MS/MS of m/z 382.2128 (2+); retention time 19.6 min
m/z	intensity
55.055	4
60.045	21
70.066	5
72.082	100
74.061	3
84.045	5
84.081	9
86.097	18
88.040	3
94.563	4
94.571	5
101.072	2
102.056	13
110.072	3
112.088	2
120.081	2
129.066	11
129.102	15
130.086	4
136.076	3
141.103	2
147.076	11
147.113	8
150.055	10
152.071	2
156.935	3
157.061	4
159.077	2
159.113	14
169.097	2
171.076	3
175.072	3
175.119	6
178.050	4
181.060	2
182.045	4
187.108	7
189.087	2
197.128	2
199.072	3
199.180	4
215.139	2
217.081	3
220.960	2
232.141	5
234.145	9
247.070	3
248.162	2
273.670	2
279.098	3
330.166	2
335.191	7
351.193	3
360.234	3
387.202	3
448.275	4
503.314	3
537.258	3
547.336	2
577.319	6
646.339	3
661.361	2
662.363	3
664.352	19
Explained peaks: 60.045 [immonium S]; 72.082 [immonium V]; 74.061 [immonium T]; 84.045 [immonium E-H2O]; 84.081 [immonium K-NH3]; 86.097 [immonium L/I]; 102.056 [immonium E]; 129.102 [y(1)-H2O]; 130.086 [y(1)-NH3]; 147.113 [y(1)]; 159.113 [a(2)]; 169.097 [b(2)-H2O]; 171.076 [internal-TS-H2O]; 187.108 [b(2)]; 189.087 [internal-TS]; 197.128 [internal-LT-H2O]; 199.072 [internal-SE-H2O]; 215.139 [internal-LT]; 217.081 [internal-SE]; 234.145 [y(2)]; 330.166 [internal-SEL]; 335.191 [y(3)]; 448.275 [y(4)]; 577.319 [y(5)]; 646.339 [y(6)-H2O]; 664.352 [y(6)]
Suggested sequence: VSELTSK
Confidence in the match: 99%
Other candidates: nothing close
PTMs: none; Precursor error: -1.7 ppm; Explained intensity: 67%; Bonds covered: 6 of 6; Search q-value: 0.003; Protein: Golgin subfamily A member 4 (GOLGA4, Q13439); Organism: Homo sapiens; Measured neutral mass: 762.411 Da; Residues whose order the peaks leave open: none

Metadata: Organism(s): Homo sapiens. The sample: strain: HEK293; material: cell lysate; extract: GFP-Trap affinity pull-down. Digestion of the proteins employed trypsin. Recorded with HCD fragmentation (instrument: Q Exactive HF-X).